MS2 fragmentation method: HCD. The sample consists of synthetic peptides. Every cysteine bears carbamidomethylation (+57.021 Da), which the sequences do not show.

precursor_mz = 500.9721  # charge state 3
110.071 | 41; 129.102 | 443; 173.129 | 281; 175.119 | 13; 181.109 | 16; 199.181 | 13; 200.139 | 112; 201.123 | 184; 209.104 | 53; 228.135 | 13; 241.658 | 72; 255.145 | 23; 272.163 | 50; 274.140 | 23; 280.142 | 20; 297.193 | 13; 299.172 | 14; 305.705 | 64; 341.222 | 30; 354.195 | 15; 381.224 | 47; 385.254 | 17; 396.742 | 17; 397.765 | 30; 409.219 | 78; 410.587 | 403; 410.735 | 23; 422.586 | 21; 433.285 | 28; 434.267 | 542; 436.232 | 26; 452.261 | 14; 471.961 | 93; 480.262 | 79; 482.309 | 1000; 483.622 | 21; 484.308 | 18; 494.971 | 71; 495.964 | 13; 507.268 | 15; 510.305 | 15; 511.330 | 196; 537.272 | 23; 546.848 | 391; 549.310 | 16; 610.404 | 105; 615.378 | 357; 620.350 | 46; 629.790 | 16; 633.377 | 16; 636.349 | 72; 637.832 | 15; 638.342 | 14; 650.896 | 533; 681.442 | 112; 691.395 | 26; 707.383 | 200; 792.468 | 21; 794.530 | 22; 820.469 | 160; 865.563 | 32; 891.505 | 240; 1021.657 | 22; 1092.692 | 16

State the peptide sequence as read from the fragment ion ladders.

A neutral mass of 1499.894 Da follows from the precursor at m/z 500.9721 with charge 3+.

The y series is read from the C-terminus and starts from water plus a proton (19.018):
y1 175.119: +156.101 = R
y3 385.254: +210.135 = a gap, perhaps L/I + P
y4 482.309: +97.055 = P
y5 610.404: +128.095 = K
y6 681.442: +71.038 = A
y7 794.530: +113.088 = L/I
y8 865.563: +71.033 = A
y ion 1021.657: +156.094 = a gap, perhaps R, or G + V
y ion 1092.692: +71.035 = A
Intact peptide (MH+) less the final y ion: 408.21 = residues not identified by this step

b series read N-terminus first; origin at a proton (1.007):
b2 201.123: +200.116 = a gap, perhaps L/I + S, or T + V
b3 272.163: +71.040 = A
b4 409.219: +137.056 = H
b ion 636.349: +227.130 = a gap, perhaps A + R, or L/I + N, or Q + V
b ion 707.383: +71.034 = A
b ion 820.469: +113.086 = L/I
b ion 891.505: +71.036 = A

Reading, N- to C-terminus: <gap 200.116>AHA<gap 156.094>ALAKP<gap 210.135>R (unresolved stretches are given as masses). Leu and Ile weigh the same, so both are written L.

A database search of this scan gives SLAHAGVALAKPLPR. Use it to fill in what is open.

200.116 = SL (calculated 200.116)
156.094 = GV (calculated 156.090)
210.135 = LP (calculated 210.137)
Peptide mass: 1499.894 Da (calculated).

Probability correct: 99%
Identified fragments: {"y1": 175.119, "y3": 385.254, "y4": 482.309, "y4 2+": 241.658, "y5": 610.404, "y5 2+": 305.705, "y6": 681.442, "y6 2+": 341.222, "y7": 794.530, "y7 2+": 397.765, "y8": 865.563, "y8 2+": 433.285, "y10": 1021.657, "y10 2+": 511.330, "y11": 1092.692, "y11 2+": 546.848, "y12 3+": 410.587, "y13 2+": 650.896, "y13 3+": 434.267, "y14 3+": 471.961, "b2": 201.123, "b3": 272.163, "b4": 409.219, "b7": 636.349, "b8": 707.383, "b8 2+": 354.195, "b9": 820.469, "b9 2+": 410.735, "b10": 891.505, "b11 2+": 510.305, "b13 2+": 615.378, "y2-NH3": 255.145, "y5-NH3 2+": 297.193, "a2": 173.129, "a4": 381.224, "a9": 792.468, "precursor-H2O 3+": 494.971, "int AH-CO": 181.109, "int AK": 200.139, "int AH": 209.104, "int AGV": 228.135, "int AHA": 280.142, "int AGVA": 299.172, "imm. H": 110.071}